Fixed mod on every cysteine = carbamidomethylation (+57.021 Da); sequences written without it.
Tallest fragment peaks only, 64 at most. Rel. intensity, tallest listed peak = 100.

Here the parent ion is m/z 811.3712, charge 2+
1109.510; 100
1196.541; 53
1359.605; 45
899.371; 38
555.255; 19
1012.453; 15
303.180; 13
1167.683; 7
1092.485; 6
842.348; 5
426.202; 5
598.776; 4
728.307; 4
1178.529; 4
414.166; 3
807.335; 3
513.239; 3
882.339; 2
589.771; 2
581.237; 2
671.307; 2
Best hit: VYYSPLGNFM[Dioxidation]DQR
Match confidence: 0.85
Competing matches: other (confidence 0.15)
Mods: dioxidation on M10; Mass error: +2.2 ppm; Matched intensity: 97%; Order not shown by the fragments: V1-Y2, M10-D11, Q12-R13
Marked peaks:
* 303.18 = y2
* 414.17 = internal YYS
* 426.20 = b3
* 513.24 = b4
* 555.26 = y9 2+
* 581.24 = y4
* 589.77 = y10-H2O 2+
* 598.78 = y10 2+
* 671.31 = y11-H2O 2+
* 728.31 = y5
* 842.35 = y6
* 882.34 = y7-NH3
* 899.37 = y7
* 1012.45 = y8
* 1092.49 = y9-NH3
* 1109.51 = y9
* 1178.53 = y10-H2O
* 1196.54 = y10
* 1359.61 = y11

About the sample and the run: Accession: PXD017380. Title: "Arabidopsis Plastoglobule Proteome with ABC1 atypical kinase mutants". Derived from Arabidopsis thaliana. Sample conditions: strain: Col-0; time: 2.5 weeks growth; medium: soil, 16 hour photoperiod. Enzyme: trypsin. Instrument of acquisition: Q Exactive.